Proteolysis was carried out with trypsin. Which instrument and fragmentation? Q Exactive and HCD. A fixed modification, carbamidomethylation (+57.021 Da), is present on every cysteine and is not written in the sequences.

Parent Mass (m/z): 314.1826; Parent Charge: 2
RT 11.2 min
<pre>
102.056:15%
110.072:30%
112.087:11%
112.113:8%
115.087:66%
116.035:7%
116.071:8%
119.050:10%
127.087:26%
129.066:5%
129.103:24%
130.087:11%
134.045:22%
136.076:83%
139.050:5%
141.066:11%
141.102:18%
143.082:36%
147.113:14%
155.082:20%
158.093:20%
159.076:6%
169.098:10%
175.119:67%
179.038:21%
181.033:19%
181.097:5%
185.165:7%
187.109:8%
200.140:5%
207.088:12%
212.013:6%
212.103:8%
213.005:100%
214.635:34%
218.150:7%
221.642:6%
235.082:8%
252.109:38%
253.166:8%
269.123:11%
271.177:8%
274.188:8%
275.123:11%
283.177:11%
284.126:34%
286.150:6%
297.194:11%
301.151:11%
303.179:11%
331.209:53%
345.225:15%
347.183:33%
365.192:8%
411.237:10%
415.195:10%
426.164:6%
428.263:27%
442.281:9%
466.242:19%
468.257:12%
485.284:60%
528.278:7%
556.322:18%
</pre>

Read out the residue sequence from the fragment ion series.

Precursor m/z 314.1826 at 2+ works out to 626.351 Da neutral mass.

Take water plus a proton (19.018) as the start and read the y series from the C-terminus:
y1 175.119: +156.101 = R
y2 274.188: +99.069 = V
y3 331.209: +57.021 = G
y4 428.263: +97.054 = P
y5 485.284: +57.021 = G
y6 556.322: +71.038 = A
The last y ion falls 71.04 short of MH+, which corresponds to A

The sequence assigned to this spectrum is AAGPGVR, and its computed mass is 626.350 Da.

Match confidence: firm, 99%
Labelled peaks:
y1: 175.119
y2: 274.188
y3: 331.209
y4: 428.263
y4++: 214.635
y5: 485.284
y6: 556.322
b2: 143.082
y1-NH3: 158.093
y4-NH3: 411.237
y5-NH3: 468.257
a2: 115.087
internal-GPG: 212.103
R-NH3 immonium: 112.087